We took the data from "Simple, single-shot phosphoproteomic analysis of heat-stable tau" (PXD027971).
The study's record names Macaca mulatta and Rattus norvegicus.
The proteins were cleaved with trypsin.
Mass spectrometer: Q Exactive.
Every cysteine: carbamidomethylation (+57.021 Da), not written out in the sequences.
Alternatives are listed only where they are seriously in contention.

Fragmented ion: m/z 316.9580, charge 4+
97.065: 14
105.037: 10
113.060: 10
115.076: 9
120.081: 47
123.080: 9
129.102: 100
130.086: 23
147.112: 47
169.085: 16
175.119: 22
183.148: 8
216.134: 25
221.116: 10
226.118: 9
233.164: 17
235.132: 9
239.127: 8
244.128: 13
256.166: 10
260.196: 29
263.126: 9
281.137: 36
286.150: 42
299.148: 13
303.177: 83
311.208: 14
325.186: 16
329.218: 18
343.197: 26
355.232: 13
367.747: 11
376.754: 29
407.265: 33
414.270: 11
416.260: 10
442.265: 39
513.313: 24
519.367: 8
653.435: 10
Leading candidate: SKLPVKVPLQR 99%
Modifications: none; Calculated monoisotopic mass: 1263.8027 Da; Error: +0.2 ppm; Explained intensity: 32%; Bond coverage: 7 of 10; Measured neutral mass: 1263.803 Da; Order not shown by the fragments: S1-K2, P4-K6
Marked peaks: [(175.119, "y(1) +R"), (303.177, "y(2) +Q"), (416.260, "y(3) +L"), (513.313, "y(4) +P"), (216.134, "b(2) +SK"), (329.218, "b(3) +L"), (653.435, "b(6) +PVK"), (376.754, "b(7)²⁺ +V"), (286.150, "y(2)-NH3"), (311.208, "b(3)-H2O"), (367.747, "b(7)-H2O²⁺")]